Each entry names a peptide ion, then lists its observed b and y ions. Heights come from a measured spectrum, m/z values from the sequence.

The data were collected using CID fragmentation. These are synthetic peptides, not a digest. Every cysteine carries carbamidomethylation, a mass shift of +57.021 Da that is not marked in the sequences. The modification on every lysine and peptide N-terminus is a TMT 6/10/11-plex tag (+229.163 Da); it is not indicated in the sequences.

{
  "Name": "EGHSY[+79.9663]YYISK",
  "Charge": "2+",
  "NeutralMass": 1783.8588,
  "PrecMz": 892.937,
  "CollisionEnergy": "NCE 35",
  "mass": [359.213, 376.276, 416.234, 442.181, 463.308, 523.713, 553.293, 573.278, 576.392, 605.244, 616.794, 640.325, 685.323, 705.302, 713.834, 739.455, 883.355, 902.518, 1046.418, 1145.548, 1209.482, 1232.580, 1322.566, 1369.639, 1409.598, 1426.661],
  "I": [18, 43, 5, 2, 27, 30, 15, 1, 15, 2, 2, 5, 1, 5, 9, 15, 100, 8, 6, 7, 10, 17, 23, 9, 9, 19],
  "annotation": ["b(1)", "y(1)", "b(2)", "b(5)^2", "y(2)", "b(6)^2", "b(3)", "y(6)^2", "y(3)", "b(7)^2", "y(7)^2", "b(4)", "y(8)^2", "b(9)^2", "y(9)^2", "y(4)", "b(5)", "y(5)", "b(6)", "y(6)", "b(7)", "y(7)", "b(8)", "y(8)", "b(9)", "y(9)"]
}

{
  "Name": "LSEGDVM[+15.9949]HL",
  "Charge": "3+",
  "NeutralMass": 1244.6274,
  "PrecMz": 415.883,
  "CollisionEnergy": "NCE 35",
  "mass": [132.102, 258.136, 269.161, 315.649, 343.254, 344.160, 408.681, 430.286, 452.197, 515.265, 557.774, 559.329, 616.350, 630.292, 687.313, 731.377, 816.356],
  "I": [8, 35, 25, 25, 13, 33, 17, 93, 8, 100, 97, 42, 17, 68, 38, 18, 7],
  "annotation": ["y(1)", "y(4)^2", "y(2)", "y(5)^2", "b(1)", "y(6)^2", "y(7)^2", "b(2)", "y(8)^2", "y(4)", "b(8)^2", "b(3)", "b(4)", "y(5)", "y(6)", "b(5)", "y(7)"]
}

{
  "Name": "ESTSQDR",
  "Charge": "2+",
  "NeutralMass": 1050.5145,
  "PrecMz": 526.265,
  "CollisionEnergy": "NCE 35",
  "mass": [175.119, 290.146, 303.646, 347.162, 359.213, 418.204, 446.245, 505.237, 547.292, 606.284, 634.325, 693.316, 762.383, 877.410],
  "I": [44, 5, 3, 3, 17, 6, 13, 74, 13, 12, 12, 30, 24, 100],
  "annotation": ["y(1)", "y(2)", "y(5)^2", "y(6)^2", "b(1)", "y(3)", "b(2)", "y(4)", "b(3)", "y(5)", "b(4)", "y(6)", "b(5)", "b(6)"]
}

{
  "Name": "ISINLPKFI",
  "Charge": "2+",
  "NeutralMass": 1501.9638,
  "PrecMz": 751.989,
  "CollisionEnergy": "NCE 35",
  "mass": [343.254, 423.786, 430.286, 480.808, 537.350, 543.370, 580.866, 612.908, 636.428, 657.413, 686.442, 733.481, 770.497, 846.565, 867.550, 960.608, 1073.692, 1160.724],
  "I": [22, 1, 18, 1, 2, 17, 3, 42, 7, 42, 81, 100, 42, 14, 2, 31, 11, 51],
  "annotation": ["b(1)", "y(5)^2", "b(2)", "y(6)^2", "y(7)^2", "b(3)", "y(8)^2", "b(7)^2", "y(3)", "b(4)", "b(8)^2", "y(4)", "b(5)", "y(5)", "b(6)", "y(6)", "y(7)", "y(8)"]
}

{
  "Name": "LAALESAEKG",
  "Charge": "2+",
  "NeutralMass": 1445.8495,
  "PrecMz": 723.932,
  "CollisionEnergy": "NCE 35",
  "mass": [343.254, 414.291, 433.297, 485.328, 562.340, 598.413, 633.377, 686.416, 727.455, 814.487, 849.452, 885.524, 962.536, 1014.567, 1033.573, 1104.610],
  "I": [54, 62, 54, 81, 29, 59, 25, 100, 11, 22, 62, 16, 59, 41, 54, 78],
  "annotation": ["b(1)", "b(2)", "y(2)", "b(3)", "y(3)", "b(4)", "y(4)", "b(9)^2", "b(5)", "b(6)", "y(6)", "b(7)", "y(7)", "b(8)", "y(8)", "y(9)"]
}

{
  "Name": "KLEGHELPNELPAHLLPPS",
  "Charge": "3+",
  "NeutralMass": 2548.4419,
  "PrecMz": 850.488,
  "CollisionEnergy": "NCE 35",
  "mass": [300.155, 512.321, 576.843, 633.385, 681.911, 699.393, 700.512, 734.420, 738.932, 803.454, 829.555, 831.472, 832.444, 859.996, 944.556, 1012.570, 1069.112, 1125.654, 1152.678, 1265.762, 1284.695],
  "I": [10, 1, 2, 7, 1, 1, 1, 1, 2, 5, 11, 7, 5, 6, 5, 5, 14, 100, 1, 1, 2],
  "annotation": ["y(3)", "b(5)^2", "b(6)^2", "b(7)^2", "b(8)^2", "y(13)^2", "b(2)", "y(7)", "b(9)^2", "b(10)^2", "b(3)", "y(8)", "y(15)^2", "b(11)^2", "y(9)", "b(14)^2", "b(15)^2", "b(16)^2", "b(6)", "b(7)", "y(12)"]
}

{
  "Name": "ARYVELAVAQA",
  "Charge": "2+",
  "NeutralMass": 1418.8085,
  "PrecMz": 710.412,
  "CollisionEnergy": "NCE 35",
  "mass": [289.151, 301.207, 388.219, 424.745, 457.308, 459.256, 481.287, 516.806, 560.311, 566.340, 572.340, 601.858, 620.372, 665.888, 701.383, 719.440, 848.483, 961.567, 963.515, 1032.604, 1119.616, 1131.672, 1202.709],
  "I": [1, 1, 2, 5, 1, 1, 4, 27, 100, 40, 4, 58, 4, 91, 23, 1, 6, 4, 2, 12, 8, 15, 14],
  "annotation": ["y(3)", "b(1)", "y(4)", "b(5)^2", "b(2)", "y(5)", "b(6)^2", "b(7)^2", "y(10)^2", "b(8)^2", "y(6)", "b(9)^2", "b(3)", "b(10)^2", "y(7)", "b(4)", "b(5)", "b(6)", "y(9)", "b(7)", "y(10)", "b(8)", "b(9)"]
}

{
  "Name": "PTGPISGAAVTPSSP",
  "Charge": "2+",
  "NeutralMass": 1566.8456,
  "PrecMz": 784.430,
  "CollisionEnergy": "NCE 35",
  "mass": [327.223, 387.187, 485.292, 488.235, 582.345, 587.304, 658.341, 695.429, 729.378, 839.482, 873.431, 910.520, 981.557, 986.515, 1080.625, 1083.568, 1181.673, 1365.758, 1452.790],
  "I": [2, 25, 1, 50, 8, 7, 5, 16, 5, 3, 4, 6, 7, 1, 100, 2, 71, 3, 2],
  "annotation": ["b(1)", "y(4)", "b(3)", "y(5)", "b(4)", "y(6)", "y(7)", "b(5)", "y(8)", "b(7)", "y(10)", "b(8)", "b(9)", "y(11)", "b(10)", "y(12)", "b(11)", "b(13)", "b(14)"]
}

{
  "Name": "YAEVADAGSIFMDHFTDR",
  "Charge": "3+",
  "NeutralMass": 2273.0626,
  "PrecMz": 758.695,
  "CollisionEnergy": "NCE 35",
  "mass": [269.635, 290.146, 338.164, 391.194, 393.234, 395.678, 461.198, 464.271, 534.732, 538.262, 591.274, 593.313, 634.790, 663.301, 675.321, 692.382, 698.819, 763.419, 790.348, 791.851, 841.386, 868.911, 878.446, 921.388, 941.425, 942.445, 949.483, 992.969, 1006.504, 1050.483, 1068.457, 1093.536, 1181.541, 1206.620, 1268.573, 1325.594, 1396.631, 1599.756],
  "I": [3, 4, 14, 18, 5, 5, 7, 23, 47, 49, 29, 54, 25, 31, 58, 80, 41, 17, 46, 29, 14, 28, 73, 71, 4, 16, 21, 15, 20, 72, 100, 25, 13, 12, 8, 12, 3, 7],
  "annotation": ["y(4)^2", "y(2)", "y(5)^2", "y(3)", "b(1)", "y(6)^2", "y(7)^2", "b(2)", "y(8)^2", "y(4)", "y(9)^2", "b(3)", "y(10)^2", "y(11)^2", "y(5)", "b(4)", "y(12)^2", "b(5)", "y(6)", "y(14)^2", "y(15)^2", "b(14)^2", "b(6)", "y(7)", "y(17)^2", "b(15)^2", "b(7)", "b(16)^2", "b(8)", "b(17)^2", "y(8)", "b(9)", "y(9)", "b(10)", "y(10)", "y(11)", "y(12)", "b(13)"]
}

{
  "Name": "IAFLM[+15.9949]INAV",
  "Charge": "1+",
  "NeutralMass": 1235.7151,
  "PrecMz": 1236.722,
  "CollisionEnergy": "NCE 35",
  "mass": [414.291, 561.360, 674.444, 676.370, 821.479, 823.438, 894.475, 934.563, 1048.606, 1119.643],
  "I": [15, 41, 64, 2, 59, 1, 4, 62, 55, 100],
  "annotation": ["b(2)", "b(3)", "b(4)", "y(6)", "b(5)", "y(7)", "y(8)", "b(6)", "b(7)", "b(8)"]
}